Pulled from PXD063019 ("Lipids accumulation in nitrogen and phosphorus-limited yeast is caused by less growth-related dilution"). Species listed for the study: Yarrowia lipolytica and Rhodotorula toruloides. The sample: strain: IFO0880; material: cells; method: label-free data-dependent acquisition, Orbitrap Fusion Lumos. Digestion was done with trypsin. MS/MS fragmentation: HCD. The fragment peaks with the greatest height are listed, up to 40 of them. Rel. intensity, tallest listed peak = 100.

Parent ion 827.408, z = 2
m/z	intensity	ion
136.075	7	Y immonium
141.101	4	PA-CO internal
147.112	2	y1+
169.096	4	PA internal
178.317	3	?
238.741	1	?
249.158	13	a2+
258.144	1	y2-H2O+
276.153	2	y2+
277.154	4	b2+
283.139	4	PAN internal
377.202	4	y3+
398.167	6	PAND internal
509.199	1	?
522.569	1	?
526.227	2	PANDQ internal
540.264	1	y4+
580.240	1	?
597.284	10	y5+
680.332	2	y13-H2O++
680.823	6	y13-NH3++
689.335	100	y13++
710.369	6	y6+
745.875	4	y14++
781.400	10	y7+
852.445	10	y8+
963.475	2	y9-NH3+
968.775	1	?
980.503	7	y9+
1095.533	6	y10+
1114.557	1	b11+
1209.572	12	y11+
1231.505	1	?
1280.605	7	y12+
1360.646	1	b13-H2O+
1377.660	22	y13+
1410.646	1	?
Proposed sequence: YLPANDQAALGYTEK (99%)
Mods: none
Elemental formula: C74H112N18O25
Observed mass: 1652.801 Da
Cleavage: one end was not made by the enzyme
Order not fixed by the main ion series: none